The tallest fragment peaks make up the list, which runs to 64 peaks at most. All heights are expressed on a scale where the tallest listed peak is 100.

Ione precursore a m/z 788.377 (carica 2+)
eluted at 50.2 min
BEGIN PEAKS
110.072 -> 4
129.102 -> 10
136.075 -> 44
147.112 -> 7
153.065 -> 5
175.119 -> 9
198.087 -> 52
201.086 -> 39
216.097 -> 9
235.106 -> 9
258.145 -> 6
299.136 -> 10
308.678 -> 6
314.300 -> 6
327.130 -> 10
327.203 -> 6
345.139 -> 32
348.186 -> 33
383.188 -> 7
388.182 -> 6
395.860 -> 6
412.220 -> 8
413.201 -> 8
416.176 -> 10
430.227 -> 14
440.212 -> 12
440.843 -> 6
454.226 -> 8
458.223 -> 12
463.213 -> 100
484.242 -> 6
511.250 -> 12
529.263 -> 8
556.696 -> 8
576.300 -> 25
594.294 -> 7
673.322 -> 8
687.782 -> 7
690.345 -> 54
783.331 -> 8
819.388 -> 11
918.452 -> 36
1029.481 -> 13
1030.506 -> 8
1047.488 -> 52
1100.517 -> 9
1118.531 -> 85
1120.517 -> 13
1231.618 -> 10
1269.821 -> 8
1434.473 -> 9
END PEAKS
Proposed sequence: GSAELAEEVNLN(+0.98)GSGK 0.99
Modified residues: deamidation on N12 | Calculated mass: 1574.7424 Da | Backbone bonds with an ion: 10 of 15 | Protein's organism: Homo sapiens | Observed mass: 1574.739 Da | Order taken from the database: G1-A3, E8-V9, G13-G15
Labelled peaks: y5 (463.213) | y11 (1118.531) | y7 (690.345) | y10 (1047.488) | b3-H2O (198.087) | internal AE (201.086) | y9 (918.452) | y4 (348.186) | b4 (345.139) | y6 (576.300) | a5 (430.227) | y10-H2O (1029.481) | b5-H2O (440.212) | b5 (458.223) | b6-H2O (511.250) | b4-H2O (327.130) | y12 (1231.618) | y1-H2O (129.102) | b3 (216.097) | y11-H2O (1100.517) | b6 (529.263) | y7-NH3 (673.322) | y1 (147.112) | internal VNL (327.203)

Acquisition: Taxon: Homo sapiens. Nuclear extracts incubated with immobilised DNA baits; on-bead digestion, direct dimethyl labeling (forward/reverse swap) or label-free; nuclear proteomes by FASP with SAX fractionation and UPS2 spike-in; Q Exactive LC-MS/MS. Sample conditions: strain: K562; treatment: none (nuclear proteome); extract: nuclear extract, FASP digest; method: label-free, SAX fractionation; fraction: SAX pH 4. The spectra were recorded with HCD fragmentation.